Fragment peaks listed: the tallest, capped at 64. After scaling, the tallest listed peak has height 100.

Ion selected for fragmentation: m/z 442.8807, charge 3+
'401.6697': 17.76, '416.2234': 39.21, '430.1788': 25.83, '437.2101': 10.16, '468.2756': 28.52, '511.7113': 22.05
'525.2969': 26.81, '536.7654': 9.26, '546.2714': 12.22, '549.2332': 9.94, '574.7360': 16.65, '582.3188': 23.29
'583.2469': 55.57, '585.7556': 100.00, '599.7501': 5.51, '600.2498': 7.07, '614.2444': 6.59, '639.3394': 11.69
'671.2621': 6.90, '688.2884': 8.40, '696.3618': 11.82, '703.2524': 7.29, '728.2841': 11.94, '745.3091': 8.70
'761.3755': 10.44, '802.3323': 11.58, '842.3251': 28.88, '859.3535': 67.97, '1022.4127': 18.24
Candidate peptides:
* [TMTpro]-YGGGGY[Phospho]GRR, probability 0.99
PTMs: a TMTpro tag on the N-terminus and phosphorylation on Y6
Calculated monoisotopic mass: 1325.6202 Da
Precursor mass error: +0.0 ppm
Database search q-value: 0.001
Source protein: Serine/arginine-rich splicing factor 2 (SRSF2, Q01130)
Measured neutral mass: 1325.620 Da
Stretches of unproven order: Y6-R9
Assignments: [(401.67, "y7++"), (430.18, "y8++"), (468.28, "b1+"), (525.30, "b2+"), (582.32, "b3+"), (614.24, "y4-NH3+"), (639.34, "b4+"), (671.26, "y5-NH3+"), (688.29, "y5+"), (696.36, "b5+"), (728.28, "y6-NH3+"), (745.31, "y6+"), (802.33, "y7+"), (842.33, "y8-NH3+"), (859.35, "y8+")]

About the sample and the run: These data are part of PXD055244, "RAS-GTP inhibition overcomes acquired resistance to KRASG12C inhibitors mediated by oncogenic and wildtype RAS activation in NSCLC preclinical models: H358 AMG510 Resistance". organism=Homo sapiens. Sample conditions: strain: NCI-H358; material: cells; mixed: parental and AMG510-resistant cells, untreated or AMG510-treated, 3 replicates each. Protease: trypsin. Analysis was carried out on Q Exactive.